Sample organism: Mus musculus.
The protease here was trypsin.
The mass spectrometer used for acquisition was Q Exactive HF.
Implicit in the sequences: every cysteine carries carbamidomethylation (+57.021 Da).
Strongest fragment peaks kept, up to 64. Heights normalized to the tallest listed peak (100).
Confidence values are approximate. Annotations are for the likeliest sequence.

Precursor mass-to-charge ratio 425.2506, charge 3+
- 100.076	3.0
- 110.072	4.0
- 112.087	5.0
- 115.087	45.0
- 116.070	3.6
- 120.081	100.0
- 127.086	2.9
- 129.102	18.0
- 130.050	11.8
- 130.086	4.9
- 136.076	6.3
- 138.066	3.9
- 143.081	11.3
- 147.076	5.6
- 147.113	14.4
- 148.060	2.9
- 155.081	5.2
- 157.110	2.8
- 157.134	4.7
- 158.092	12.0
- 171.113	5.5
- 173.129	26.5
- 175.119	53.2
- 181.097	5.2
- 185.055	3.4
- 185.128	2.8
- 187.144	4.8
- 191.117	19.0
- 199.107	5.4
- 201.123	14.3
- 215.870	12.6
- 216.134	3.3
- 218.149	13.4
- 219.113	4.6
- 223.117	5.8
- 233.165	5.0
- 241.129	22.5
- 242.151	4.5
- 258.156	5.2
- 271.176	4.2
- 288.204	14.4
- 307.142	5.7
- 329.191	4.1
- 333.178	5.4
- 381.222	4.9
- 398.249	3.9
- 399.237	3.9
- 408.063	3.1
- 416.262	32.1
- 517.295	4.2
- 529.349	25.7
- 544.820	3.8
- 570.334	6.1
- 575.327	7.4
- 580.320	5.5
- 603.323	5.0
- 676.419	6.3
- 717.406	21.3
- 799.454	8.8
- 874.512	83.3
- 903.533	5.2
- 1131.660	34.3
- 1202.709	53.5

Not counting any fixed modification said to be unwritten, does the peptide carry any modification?
No, nothing to report.

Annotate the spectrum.
175.12	y1 +R
288.20	y2 +L
416.26	y3 +Q
529.35	y4 +L
676.42	y5 +F
874.51	y7 +PT
1131.66	y9 +TR
1202.71	y10 +A
143.08	b2 +AA
157.11	y1-H2O
158.09	y1-NH3
271.18	y2-NH3
398.25	y3-H2O
399.24	y3-NH3
580.32	b6-H2O
115.09	a2
216.13	a3
171.11	internal PT-CO
181.10	internal PT-H2O
199.11	internal PT
242.15	internal LQ
258.16	internal TR
329.19	internal ATR
112.09	Imm-R-NH3
120.08	Imm-F

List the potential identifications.
AATRPTFLQLR (very high)

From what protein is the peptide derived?
Tyrosine-protein kinase CSK (Csk, P41241), residues 427 to 437.

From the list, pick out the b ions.
b2.

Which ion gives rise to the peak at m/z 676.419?
What appears at m/z 676.419 is y5, namely the last 5 residues (FLQLR), charge 1+.